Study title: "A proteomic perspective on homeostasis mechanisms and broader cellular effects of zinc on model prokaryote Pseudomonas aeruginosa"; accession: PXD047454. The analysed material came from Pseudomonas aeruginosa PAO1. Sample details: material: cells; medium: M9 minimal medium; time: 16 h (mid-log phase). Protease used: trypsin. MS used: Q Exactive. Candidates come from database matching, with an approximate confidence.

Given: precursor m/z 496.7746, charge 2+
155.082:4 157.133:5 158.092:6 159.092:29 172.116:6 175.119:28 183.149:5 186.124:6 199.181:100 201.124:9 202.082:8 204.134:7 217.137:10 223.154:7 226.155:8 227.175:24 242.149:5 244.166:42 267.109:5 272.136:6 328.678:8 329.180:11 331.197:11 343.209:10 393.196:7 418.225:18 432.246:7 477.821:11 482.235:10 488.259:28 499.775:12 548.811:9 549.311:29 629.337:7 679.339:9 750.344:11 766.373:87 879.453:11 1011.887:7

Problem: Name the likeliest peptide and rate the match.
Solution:
  LLSNFSSPK - 99%

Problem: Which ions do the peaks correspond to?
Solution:
mz,ion
199.181,a2
201.124,LS internal
202.082,SN internal
226.155,y2-H2O
227.175,b2
244.166,y2
331.197,y3
418.225,y4
488.259,p-NH3++
679.339,y6
766.373,y7
879.453,y8